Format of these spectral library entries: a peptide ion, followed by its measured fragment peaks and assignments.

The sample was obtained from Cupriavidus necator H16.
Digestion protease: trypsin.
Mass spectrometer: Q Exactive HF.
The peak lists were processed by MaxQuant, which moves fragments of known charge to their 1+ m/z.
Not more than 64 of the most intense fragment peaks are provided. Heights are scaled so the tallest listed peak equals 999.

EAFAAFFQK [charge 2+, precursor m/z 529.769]
```text
101.071|23 imm(Q)
102.055|57 a1
103.054|35
115.087|14
120.081|999 imm(F)
129.102|55 y1-H2O
130.086|36 y1-NH3
143.118|11
147.113|43 y1
155.081|90
165.102|25
173.092|152 a2
173.129|15
183.076|58 b2-H2O
191.118|90 internal AF-CO
199.145|12
201.087|83 b2
219.113|71 internal AF
239.150|11
240.135|22
245.128|11
257.160|47 y2-H2O
258.144|91 y2-NH3
259.110|11
267.150|27 internal FF-CO
275.170|54 y2
276.135|54 internal FQ
290.149|67 internal AFA
295.146|18 internal FF
302.149|31
321.159|11
330.145|87 b3-H2O
348.155|14 b3
366.182|12 internal AFF
373.188|14
387.201|16
401.182|27 b4-H2O
409.225|19
422.240|60 y3
437.219|18 internal FAAF
569.310|35 y4
640.346|71 y5
711.383|64 y6
858.455|21 y7
```
Assignment confidence: confident

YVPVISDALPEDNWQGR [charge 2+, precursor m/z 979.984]
```text
110.071|19
136.076|293 imm(Y)
169.134|694 internal VP-CO
175.119|51 y1
175.408|17
181.099|15
181.135|15
190.496|15
197.129|884 internal VP
201.124|37 internal IS
204.523|15
227.139|132
232.140|57 y2
235.144|236 a2
236.081|17
263.140|123 b2
266.150|17
274.102|84 internal SDA
276.574|17
282.216|32
296.195|24 internal VPV
310.212|275 internal PVI
319.049|16
344.091|19
360.193|73 b3
387.189|89 internal ISDA
397.245|63 internal PVIS
431.268|27 a4
448.253|17
459.259|18 b4
470.224|53
473.276|28
476.251|21
494.265|27
512.268|106 internal PVISD
546.276|28 y4
555.310|43
565.294|37
583.308|130 internal PVISDA
660.321|189 y5
668.400|30
696.395|42
775.344|48 y6
984.416|32 y8-NH3
1001.445|999 y8
1114.530|158 y9
1185.566|194 y10
1300.577|87 y11
1387.629|323 y12
1389.622|23
1500.713|201 y13
1588.591|18
1696.816|101 y15
1862.260|22
```
Assignment confidence: confident

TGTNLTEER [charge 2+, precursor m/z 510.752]
```text
100.076|60
101.072|107
112.088|90 imm(R-NH3)
113.071|178
129.102|175
131.082|411 a2
132.436|71
135.745|62
141.066|104 b2-H2O
153.065|102
158.092|131 y1-NH3
159.077|890 b2
171.077|103
175.119|476 y1
184.978|58
198.088|177 internal TN-H2O
200.139|104 internal NL-CO
214.120|194
216.098|259 internal TN
228.136|65 internal NL
255.110|81
260.125|112 b3
300.423|85
304.161|485 y2
313.110|65
339.130|97
357.139|126 b4-NH3
433.204|284 y3
534.253|999 y4
647.338|519 y5
744.362|73 y6-NH3
748.380|70
761.382|423 y6
762.368|96
862.430|144 y7
919.446|85 y8
```
Assignment confidence: confident

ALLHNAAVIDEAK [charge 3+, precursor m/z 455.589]
```text
101.072|95
102.056|73 imm(E)
102.259|73
110.072|999 imm(H)
120.081|131
129.103|648 y1-H2O
129.839|65
130.087|327 y1-NH3
131.006|69
143.118|157
147.113|679 y1
157.134|774 a2
166.061|158
178.135|85
183.150|228
185.128|119 b2
185.166|167
186.087|83 internal NA
190.245|65
200.140|111 y2-H2O
201.123|89 y2-NH3
211.144|91
218.150|692 y2
223.156|143 internal LH-CO
229.119|163 internal ID
234.123|89
245.077|340 internal DE
251.150|392 internal LH
252.109|120 internal HN
257.125|80 internal NAA
316.112|156 internal DEA
323.149|148 internal HNA
329.183|280 y3-H2O
347.193|154 y3
354.187|79
365.191|87 internal LHN
384.869|66
462.218|371 y4
507.272|108
549.319|125 b5
575.305|434 y5
592.361|73 a6
602.919|63
620.349|334 b6
635.363|83
674.371|138 y6
691.392|188 b7
790.462|202 b8
930.487|86 y9
1247.928|85
1392.379|80
```
Assignment confidence: confident

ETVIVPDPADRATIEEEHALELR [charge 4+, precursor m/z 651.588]
```text
101.071|48
102.056|112 a1
110.072|250 imm(H)
120.081|412
129.102|35
140.071|146
141.102|45
155.081|39
158.081|61
167.082|52
169.133|43 internal VP-CO
172.108|39
173.129|52 internal TV-CO
175.119|129 y1
185.092|312
185.165|363 internal VI-CO
195.077|141
197.128|33 internal VP
200.103|56
200.139|32
201.087|34
201.124|55 internal TV
203.103|95 a2
213.087|582 b2-H2O
213.160|210 internal VI
216.098|42
229.119|47
231.098|144 b2
248.161|44
266.150|48
276.134|46
282.145|46
288.203|255 y2
294.144|134
299.172|32
312.156|342 b3-H2O
330.167|153 b3
397.245|136
411.187|39
417.246|41 y3
425.240|161 b4-H2O
428.214|37
443.247|54 b4
530.332|115 y4
562.319|35
601.367|193 y5
633.360|72
688.685|57
704.395|107
738.426|163 y6
832.447|51
996.509|32 y8
1031.514|93 y18++
1112.514|69
1125.560|33 y9
1195.560|33
1324.596|35
1561.738|40
1566.815|32 y13
1832.927|44 y16-NH3
1849.940|999 y16
1964.954|86 y17
2062.018|254 y18
2064.033|53
```
Assignment confidence: confident